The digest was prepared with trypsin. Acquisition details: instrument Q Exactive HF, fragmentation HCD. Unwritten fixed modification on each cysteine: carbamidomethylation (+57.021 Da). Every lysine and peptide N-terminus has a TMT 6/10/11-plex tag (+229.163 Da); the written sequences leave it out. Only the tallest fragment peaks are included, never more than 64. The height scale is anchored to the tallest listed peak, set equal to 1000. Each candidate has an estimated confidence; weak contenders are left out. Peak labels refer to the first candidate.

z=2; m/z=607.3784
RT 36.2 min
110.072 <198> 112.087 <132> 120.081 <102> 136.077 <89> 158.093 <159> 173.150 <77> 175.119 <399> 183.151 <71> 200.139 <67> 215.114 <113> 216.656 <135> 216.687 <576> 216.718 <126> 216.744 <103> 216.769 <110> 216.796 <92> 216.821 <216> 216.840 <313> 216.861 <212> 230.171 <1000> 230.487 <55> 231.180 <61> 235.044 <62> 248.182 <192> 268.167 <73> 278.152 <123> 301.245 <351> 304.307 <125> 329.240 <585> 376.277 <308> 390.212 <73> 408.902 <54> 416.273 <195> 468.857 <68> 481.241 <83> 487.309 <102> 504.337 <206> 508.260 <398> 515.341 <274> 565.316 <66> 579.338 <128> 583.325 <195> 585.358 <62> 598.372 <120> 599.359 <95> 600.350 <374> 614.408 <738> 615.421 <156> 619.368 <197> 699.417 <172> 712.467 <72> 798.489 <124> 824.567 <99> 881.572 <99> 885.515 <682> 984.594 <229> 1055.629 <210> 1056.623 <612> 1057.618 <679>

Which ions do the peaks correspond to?
112.087 -> immonium R-NH3; 158.093 -> y1-NH3; 175.119 -> y1; 215.114 -> y2-NH3; 230.171 -> tag ion; 268.167 -> PLG internal; 301.245 -> a1; 329.240 -> b1; 390.212 -> y4; 416.273 -> b2; 515.341 -> b3; 583.325 -> y6-NH3; 598.372 -> precursor-H2O++; 600.350 -> y6; 614.408 -> b4; 699.417 -> y7; 798.489 -> y8; 881.572 -> b7; 885.515 -> y9

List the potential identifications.
VSVVPLGTGR (very high, 99%)